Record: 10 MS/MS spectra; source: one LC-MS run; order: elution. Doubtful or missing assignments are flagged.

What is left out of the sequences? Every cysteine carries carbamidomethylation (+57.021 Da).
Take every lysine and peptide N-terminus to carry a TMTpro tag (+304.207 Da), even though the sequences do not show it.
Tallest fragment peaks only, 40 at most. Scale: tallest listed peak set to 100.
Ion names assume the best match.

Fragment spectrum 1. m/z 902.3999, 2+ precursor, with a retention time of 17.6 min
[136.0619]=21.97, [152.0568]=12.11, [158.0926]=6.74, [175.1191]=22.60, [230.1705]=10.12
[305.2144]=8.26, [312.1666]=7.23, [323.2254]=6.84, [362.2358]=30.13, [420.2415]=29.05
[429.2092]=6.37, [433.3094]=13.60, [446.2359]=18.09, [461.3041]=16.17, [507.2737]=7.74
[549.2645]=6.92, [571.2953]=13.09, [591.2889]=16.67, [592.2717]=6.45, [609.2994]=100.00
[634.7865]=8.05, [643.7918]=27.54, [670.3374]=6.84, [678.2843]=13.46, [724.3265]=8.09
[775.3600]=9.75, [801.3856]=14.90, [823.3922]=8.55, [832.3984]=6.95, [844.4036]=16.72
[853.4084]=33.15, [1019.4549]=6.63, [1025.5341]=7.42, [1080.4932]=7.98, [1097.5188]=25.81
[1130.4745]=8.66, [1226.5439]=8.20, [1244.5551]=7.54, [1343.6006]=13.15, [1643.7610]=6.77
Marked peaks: 158.0926 is y1-NH3 | 175.1191 is y1 | 305.2144 is intact tag | 420.2415 is b1 | 429.2092 is y4-NH3 | 446.2359 is y4 | 507.2737 is b2 | 549.2645 is b7-H3PO4^2+ | 591.2889 is y5-H2O | 592.2717 is y5-NH3 | 609.2994 is y5 | 643.7918 is y11-H3PO4^2+ | 670.3374 is b3 | 724.3265 is y6 | 853.4084 is precursor-H3PO4^2+ | 1097.5188 is b7-H3PO4
Candidate sequences:
1) DSYS(ph)SRDYPSSR	about even
2) DSYSS(ph)RDYPSSR	about even
Source protein: RNA binding motif protein, X-linked-like-1 (Rbmxl1, Q91VM5)

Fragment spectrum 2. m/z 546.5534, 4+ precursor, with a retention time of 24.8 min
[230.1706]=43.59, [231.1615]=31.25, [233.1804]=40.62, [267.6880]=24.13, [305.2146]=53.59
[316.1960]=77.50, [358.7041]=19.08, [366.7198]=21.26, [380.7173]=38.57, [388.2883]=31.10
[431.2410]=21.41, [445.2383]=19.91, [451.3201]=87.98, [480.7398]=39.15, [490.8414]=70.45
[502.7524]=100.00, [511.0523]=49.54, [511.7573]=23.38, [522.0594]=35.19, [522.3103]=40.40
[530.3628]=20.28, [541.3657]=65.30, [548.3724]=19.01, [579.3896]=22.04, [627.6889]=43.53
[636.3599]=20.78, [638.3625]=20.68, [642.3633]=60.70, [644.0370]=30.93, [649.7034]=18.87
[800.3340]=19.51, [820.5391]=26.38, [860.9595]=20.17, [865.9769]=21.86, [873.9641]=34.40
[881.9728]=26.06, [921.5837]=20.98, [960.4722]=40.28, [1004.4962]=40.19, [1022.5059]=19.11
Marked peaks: 231.1615 is b1^2+ | 305.2146 is intact tag | 316.1960 is b3-H3PO4^2+ | 380.7173 is b4-H3PO4^2+ | 445.2383 is b5-H3PO4^2+ | 451.3201 is y1 | 490.8414 is y3^2+ | 502.7524 is b6-H3PO4^2+ | 522.0594 is precursor-H3PO4^4+ | 522.3103 is precursor-H3PO4^4+ M+1 | 541.3657 is y4^2+ | 1004.4962 is b6-H3PO4
Candidate sequences:
1) RTS(ph)EEDTPKK	more likely than not
2) RT(ph)SEEDTPKK	less likely
Source protein: Inhibitor of growth protein 5 (Ing5, Q9D8Y8)

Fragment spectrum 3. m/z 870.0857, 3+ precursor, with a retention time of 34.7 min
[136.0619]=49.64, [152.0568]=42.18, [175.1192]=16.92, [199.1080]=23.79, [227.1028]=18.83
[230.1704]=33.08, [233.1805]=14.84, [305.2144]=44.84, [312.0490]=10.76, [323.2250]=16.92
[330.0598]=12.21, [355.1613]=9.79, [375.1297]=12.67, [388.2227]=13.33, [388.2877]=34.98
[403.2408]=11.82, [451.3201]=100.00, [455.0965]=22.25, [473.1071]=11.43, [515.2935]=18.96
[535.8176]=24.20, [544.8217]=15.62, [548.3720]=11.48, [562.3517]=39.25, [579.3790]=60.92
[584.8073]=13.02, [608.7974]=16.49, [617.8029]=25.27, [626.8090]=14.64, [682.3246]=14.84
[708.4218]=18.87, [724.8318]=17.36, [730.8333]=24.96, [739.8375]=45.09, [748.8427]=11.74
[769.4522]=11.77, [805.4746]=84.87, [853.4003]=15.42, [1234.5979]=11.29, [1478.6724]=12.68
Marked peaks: 199.1080 is internal PE-CO | 227.1028 is internal PE | 305.2144 is intact tag | 355.1613 is internal PEQ | 388.2227 is b5-H3PO4^2+ | 403.2408 is y4^2+ | 451.3201 is y1 | 562.3517 is y2-NH3 | 579.3790 is y2 | 617.8029 is b9-H3PO4^2+ | 682.3246 is b10-H3PO4^2+ | 708.4218 is y3 | 739.8375 is b11-H3PO4^2+ | 805.4746 is y4 | 853.4003 is b13-H3PO4^2+ | 1234.5979 is b9-H3PO4 | 1478.6724 is b11-H3PO4
Candidate sequences:
1) GRTSS(ph)TNEDEDLNPEQK	about even
2) GRTS(ph)STNEDEDLNPEQK	less likely
3) GRT(ph)SSTNEDEDLNPEQK	less likely
Source protein: Transcription factor 12 (Tcf12, Q61286)

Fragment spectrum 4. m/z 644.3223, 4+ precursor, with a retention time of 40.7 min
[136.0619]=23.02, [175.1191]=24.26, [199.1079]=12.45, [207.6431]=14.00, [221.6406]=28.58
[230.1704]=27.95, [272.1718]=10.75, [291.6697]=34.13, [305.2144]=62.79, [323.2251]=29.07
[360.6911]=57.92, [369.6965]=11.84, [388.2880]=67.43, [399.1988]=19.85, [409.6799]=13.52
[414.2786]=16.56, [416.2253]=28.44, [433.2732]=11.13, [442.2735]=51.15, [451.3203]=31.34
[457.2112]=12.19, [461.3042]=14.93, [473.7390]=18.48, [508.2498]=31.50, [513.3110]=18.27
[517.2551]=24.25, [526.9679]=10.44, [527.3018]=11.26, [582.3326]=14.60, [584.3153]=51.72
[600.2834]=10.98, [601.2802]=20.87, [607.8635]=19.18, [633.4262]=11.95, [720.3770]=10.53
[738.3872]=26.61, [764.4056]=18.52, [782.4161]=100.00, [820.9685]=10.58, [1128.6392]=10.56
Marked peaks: 175.1191 is y1 | 199.1079 is internal PT | 221.6406 is b1^2+ | 291.6697 is b3-H3PO4^2+ | 305.2144 is intact tag | 399.1988 is y4-NH3 | 414.2786 is a1 | 416.2253 is y4 | 442.2735 is b1 | 513.3110 is b2 | 582.3326 is b3-H3PO4 | 584.3153 is y6 | 607.8635 is y9^2+ | 633.4262 is internal SLK | 764.4056 is y8-H2O | 782.4161 is y8 | 820.9685 is y13^2+
Candidate sequences:
1) HAS(ph)SS(ph)PESLKPTPAPGSR	more likely than not
2) HAS(ph)S(ph)SPESLKPTPAPGSR	less likely
3) HASS(ph)S(ph)PESLKPTPAPGSR	less likely
Source protein: Serine/arginine repetitive matrix protein 2 (Srrm2, Q8BTI8)

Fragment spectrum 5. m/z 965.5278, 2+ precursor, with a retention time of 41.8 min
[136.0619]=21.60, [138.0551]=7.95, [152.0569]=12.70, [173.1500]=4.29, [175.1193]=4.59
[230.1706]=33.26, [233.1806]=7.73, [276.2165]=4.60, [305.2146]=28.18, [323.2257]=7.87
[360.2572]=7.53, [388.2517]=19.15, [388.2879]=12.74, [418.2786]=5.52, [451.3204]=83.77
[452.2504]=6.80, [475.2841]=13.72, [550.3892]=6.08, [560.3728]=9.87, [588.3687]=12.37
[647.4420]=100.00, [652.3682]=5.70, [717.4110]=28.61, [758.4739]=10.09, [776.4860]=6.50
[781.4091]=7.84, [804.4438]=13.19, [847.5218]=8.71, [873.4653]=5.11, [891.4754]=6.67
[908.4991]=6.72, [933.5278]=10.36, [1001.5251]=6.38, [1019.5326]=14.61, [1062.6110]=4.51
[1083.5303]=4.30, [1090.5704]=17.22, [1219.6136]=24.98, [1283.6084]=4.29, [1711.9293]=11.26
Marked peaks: 305.2146 is intact tag | 451.3204 is y1 | 452.2504 is b1 | 475.2841 is b2-CH4SO | 550.3892 is y2 | 588.3687 is b3-CH4SO | 647.4420 is y3 | 652.3682 is b3 | 717.4110 is b4-CH4SO | 758.4739 is y4-H2O | 776.4860 is y4 | 781.4091 is b4 | 804.4438 is b5-CH4SO | 847.5218 is y5 | 891.4754 is b6-CH4SO | 933.5278 is precursor-CH4SO^2+ | 1019.5326 is b7-CH4SO | 1062.6110 is y7 | 1083.5303 is b7 | 1090.5704 is b8-CH4SO | 1219.6136 is b9-CH4SO | 1283.6084 is b9
Candidate sequences:
1) M(ox)SLESSQAEPVK	almost certain
Source protein: Proliferation marker protein Ki-67 (Mki67, E9PVX6)
Residues the ladder does not order: S2-L3, S6-Q7

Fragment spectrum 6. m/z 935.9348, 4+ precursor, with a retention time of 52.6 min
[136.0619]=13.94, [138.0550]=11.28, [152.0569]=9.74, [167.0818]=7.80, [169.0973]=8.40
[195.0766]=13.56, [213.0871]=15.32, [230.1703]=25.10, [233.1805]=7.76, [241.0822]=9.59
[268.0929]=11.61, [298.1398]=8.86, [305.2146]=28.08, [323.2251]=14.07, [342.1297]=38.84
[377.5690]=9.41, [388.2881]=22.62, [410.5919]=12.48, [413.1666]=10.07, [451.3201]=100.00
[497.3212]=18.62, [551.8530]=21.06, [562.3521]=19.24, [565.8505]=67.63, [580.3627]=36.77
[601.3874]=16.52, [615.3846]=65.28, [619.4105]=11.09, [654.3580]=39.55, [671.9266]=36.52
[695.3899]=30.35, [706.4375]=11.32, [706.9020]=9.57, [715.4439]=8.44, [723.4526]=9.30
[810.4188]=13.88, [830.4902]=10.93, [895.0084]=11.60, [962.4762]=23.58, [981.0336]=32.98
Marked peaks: 305.2146 is intact tag | 377.5690 is b4^3+ | 410.5919 is b5^3+ | 451.3201 is y1 | 497.3212 is b3^2+ | 562.3521 is y2-H2O | 565.8505 is b4^2+ | 580.3627 is y2 | 615.3846 is b5^2+ | 654.3580 is b12^3+ | 671.9266 is b6^2+ | 695.3899 is y3 | 706.4375 is b7-H2O^2+ | 715.4439 is b7^2+ | 810.4188 is y4 | 830.4902 is b9^2+ | 895.0084 is b10^2+ | 981.0336 is b12^2+
Candidate sequences:
1) KQQHVISTEEGDM(ox)METNS(ph)T(ph)DDEK	less likely
2) KQQHVISTEEGDM(ox)MET(ph)NS(ph)TDDEK	less likely
3) KQQHVISTEEGDM(ox)MET(ph)NST(ph)DDEK	less likely
4) KQQHVISTEEGDMM(ox)ET(ph)NS(ph)TDDEK	less likely
Source protein: Histone deacetylase complex subunit SAP130 (Sap130, Q8BIH0)

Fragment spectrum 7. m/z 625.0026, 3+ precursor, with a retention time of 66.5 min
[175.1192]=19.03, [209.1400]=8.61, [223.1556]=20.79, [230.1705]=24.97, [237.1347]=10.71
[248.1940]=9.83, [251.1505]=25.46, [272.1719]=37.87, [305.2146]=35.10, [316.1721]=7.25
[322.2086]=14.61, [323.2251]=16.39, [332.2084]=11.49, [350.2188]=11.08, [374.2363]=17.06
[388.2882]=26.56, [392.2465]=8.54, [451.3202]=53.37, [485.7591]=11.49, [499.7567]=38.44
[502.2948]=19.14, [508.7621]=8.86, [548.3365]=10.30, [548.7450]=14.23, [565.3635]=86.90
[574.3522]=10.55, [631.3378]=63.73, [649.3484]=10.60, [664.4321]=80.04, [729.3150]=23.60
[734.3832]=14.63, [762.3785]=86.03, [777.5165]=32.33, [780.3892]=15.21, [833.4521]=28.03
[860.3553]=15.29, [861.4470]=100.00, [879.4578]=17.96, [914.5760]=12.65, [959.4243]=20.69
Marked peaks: 209.1400 is internal VH-CO | 223.1556 is internal HL-CO | 237.1347 is internal VH | 251.1505 is internal HL | 305.2146 is intact tag | 350.2188 is internal VHL | 451.3202 is y1 | 499.7567 is b6-H3PO4^2+ | 502.2948 is b2-H3PO4 | 548.3365 is y2-NH3 | 548.7450 is b6^2+ | 565.3635 is y2 | 631.3378 is b3-H3PO4 | 664.4321 is y3 | 729.3150 is b3 | 762.3785 is b4-H3PO4 | 777.5165 is y4 | 860.3553 is b4 | 861.4470 is b5-H3PO4 | 914.5760 is y5 | 959.4243 is b5
Candidate sequences:
1) S(ph)QEMVHLVNK	almost certain
Source protein: CD44 antigen (Cd44, P15379)
Residues the ladder does not order: S1-E3

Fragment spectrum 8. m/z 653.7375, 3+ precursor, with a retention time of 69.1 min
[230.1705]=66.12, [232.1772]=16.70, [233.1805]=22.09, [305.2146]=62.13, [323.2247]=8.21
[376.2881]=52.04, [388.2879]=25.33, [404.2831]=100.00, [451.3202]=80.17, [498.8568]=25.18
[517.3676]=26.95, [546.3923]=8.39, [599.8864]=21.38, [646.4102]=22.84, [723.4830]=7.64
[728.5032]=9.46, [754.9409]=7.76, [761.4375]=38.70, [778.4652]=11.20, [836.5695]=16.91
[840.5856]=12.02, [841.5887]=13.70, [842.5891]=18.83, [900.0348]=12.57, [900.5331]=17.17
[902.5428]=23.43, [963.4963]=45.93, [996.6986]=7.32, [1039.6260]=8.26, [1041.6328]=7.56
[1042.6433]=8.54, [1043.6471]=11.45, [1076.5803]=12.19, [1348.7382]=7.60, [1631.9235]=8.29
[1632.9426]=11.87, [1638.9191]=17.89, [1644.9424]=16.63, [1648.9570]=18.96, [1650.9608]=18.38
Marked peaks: 305.2146 is intact tag | 376.2881 is a1 | 404.2831 is b1 | 451.3202 is y1 | 498.8568 is y3^2+ | 517.3676 is b2 | 546.3923 is internal LK | 599.8864 is y5^2+ | 646.4102 is b3 | 754.9409 is b8^2+ | 761.4375 is b4 | 778.4652 is y8^2+ | 963.4963 is b6 | 996.6986 is y3 | 1076.5803 is b7
Candidate sequences:
1) VLEDSDLKK	almost certain
Source protein: Endoplasmic reticulum chaperone BiP (Hspa5, P20029)
Residues the ladder does not order: S5-D6

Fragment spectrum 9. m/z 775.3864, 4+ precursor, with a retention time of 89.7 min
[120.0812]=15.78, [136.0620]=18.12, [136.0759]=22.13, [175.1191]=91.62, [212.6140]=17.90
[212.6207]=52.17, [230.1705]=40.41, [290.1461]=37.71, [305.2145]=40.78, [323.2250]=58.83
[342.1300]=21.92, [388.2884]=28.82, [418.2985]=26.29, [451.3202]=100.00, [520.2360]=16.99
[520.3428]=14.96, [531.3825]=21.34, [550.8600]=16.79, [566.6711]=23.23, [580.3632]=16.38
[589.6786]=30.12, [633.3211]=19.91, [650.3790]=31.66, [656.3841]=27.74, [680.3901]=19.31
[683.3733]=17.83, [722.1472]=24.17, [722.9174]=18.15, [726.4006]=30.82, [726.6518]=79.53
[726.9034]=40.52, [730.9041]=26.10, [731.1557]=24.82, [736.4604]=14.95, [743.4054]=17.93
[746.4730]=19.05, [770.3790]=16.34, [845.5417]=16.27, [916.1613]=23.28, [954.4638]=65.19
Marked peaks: 175.1191 is y1 | 290.1461 is y2 | 305.2145 is intact tag | 418.2985 is b1 | 520.2360 is y4 | 531.3825 is b2 | 550.8600 is b7^2+ | 566.6711 is b12^3+ | 633.3211 is y5 | 746.4730 is b4 | 770.3790 is y6 | 845.5417 is b5 | 954.4638 is y8
Candidate sequences:
1) LLSQVVRPQESRS(ph)LS(ph)PSHLTEDR	about even
2) LLSQVVRPQES(ph)RSLS(ph)PSHLTEDR	about even
3) LLSQVVRPQES(ph)RS(ph)LSPSHLTEDR	less likely
Source protein: Zinc finger CCCH domain-containing protein 13 (Zc3h13, E9Q784)

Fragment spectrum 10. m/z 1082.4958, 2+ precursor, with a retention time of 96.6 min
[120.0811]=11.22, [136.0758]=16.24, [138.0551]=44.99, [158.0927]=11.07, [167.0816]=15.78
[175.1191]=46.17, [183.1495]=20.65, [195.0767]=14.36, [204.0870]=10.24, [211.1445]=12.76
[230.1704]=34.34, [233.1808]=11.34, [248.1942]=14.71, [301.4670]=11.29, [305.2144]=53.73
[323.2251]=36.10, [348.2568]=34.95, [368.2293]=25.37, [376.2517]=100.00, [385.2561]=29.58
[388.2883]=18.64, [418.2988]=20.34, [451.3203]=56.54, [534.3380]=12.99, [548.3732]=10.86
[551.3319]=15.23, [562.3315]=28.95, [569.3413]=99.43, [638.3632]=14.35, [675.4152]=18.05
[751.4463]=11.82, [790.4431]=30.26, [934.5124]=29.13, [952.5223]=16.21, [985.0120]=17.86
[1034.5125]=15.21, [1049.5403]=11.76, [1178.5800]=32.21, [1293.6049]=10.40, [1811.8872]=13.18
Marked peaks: 158.0927 is y1-NH3 | 175.1191 is y1 | 183.1495 is internal PL-CO | 211.1445 is internal PL | 305.2144 is intact tag | 348.2568 is a1 | 368.2293 is y3-NH3 | 376.2517 is b1 | 385.2561 is y3 | 534.3380 is a2 | 551.3319 is y5-H2O | 562.3315 is b2 | 569.3413 is y5 | 638.3632 is y6-H3PO4 | 675.4152 is b3 | 751.4463 is y7-H3PO4 | 790.4431 is b4 | 1034.5125 is b6
Candidate sequences:
1) AWLDEDS(ph)NLS(ph)PSPLR	highly likely
Source protein: INO80 complex subunit B (Ino80b, Q99PT3)
Residues the ladder does not order: E5-D6, S7-S10, P11-S12, P13-L14

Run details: Taxon: Mus musculus. Sample details: run type: fraction series; material: leukemia cells from xenograft; health: CRLF2-rearranged Ph-like B-cell acute lymphoblastic leukemia; treatment: ruxolitinib in vivo; extract: TiO2 phosphopeptide enrichment; mixed channels: ruxolitinib 0, 3, 7, 28, 56 days in two xenograft models; fraction: 12. The proteins were cleaved with trypsin. Fragmentation was carried out by HCD, with Q Exactive HF as the instrument.